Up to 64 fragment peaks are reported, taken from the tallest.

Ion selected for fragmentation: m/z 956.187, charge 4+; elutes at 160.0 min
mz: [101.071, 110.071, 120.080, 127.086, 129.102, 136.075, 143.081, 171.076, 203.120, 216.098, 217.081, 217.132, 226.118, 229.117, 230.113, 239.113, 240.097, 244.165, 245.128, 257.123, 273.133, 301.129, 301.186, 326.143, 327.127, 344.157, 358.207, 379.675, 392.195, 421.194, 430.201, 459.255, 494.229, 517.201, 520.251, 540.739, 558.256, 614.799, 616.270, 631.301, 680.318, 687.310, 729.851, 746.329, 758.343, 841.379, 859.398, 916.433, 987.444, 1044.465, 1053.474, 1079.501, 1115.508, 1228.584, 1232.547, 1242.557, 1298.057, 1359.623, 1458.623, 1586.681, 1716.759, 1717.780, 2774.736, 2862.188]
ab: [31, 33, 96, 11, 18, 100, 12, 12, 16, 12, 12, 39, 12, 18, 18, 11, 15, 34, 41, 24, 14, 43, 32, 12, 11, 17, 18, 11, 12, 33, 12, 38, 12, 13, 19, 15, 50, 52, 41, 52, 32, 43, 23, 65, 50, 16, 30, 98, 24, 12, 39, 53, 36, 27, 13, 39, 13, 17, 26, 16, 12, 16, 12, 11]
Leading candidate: HYSEVAATQQLMVEEPFFQQSEYYGIDGDTGGPK
Conf.: near certain
PTMs: none | Explained intensity: 90% | Bonds covered: 24 of 33 | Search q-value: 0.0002 | Neutral mass: 3820.719 Da
What each peak is:
immonium Q: 101.071
immonium H: 110.071
immonium F: 120.080
y1-H2O: 129.102
immonium Y: 136.075
AA internal: 143.081
QS internal: 216.098
SE internal: 217.081
PF-CO internal: 217.132
EV internal: 229.117
TQ internal: 230.113
y2: 244.165
PF internal: 245.128
QQ internal: 257.123
a2: 273.133
b2: 301.129
y3: 301.186
b6^2: 344.157
y4: 358.207
b7^2: 379.675
PFF internal: 392.195
b8-H2O^2: 421.194
b8^2: 430.201
y5: 459.255
b9^2: 494.229
b4: 517.201
PFFQ internal: 520.251
b10^2: 558.256
b11^2: 614.799
b5: 616.270
y7: 631.301
b12^2: 680.318
b6: 687.310
b13^2: 729.851
y8: 746.329
b7: 758.343
b8-H2O: 841.379
b8: 859.398
y10: 916.433
b9: 987.444
y19-H2O^2: 1044.465
y19^2: 1053.474
y11: 1079.501
b10: 1115.508
b11: 1228.584
y12: 1242.557
b12: 1359.623
y14: 1458.623
y15: 1586.681
y31^2: 1717.780

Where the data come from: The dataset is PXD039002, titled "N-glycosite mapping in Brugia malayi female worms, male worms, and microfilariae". The specimen is from Brugia malayi. The sample: material: whole worms; time: adult male; treatment: PNGase F deglycosylation in 18O water; extract: total tryptic peptides (no enrichment). Proteins were proteolysed with trypsin. Instrument used: Q Exactive.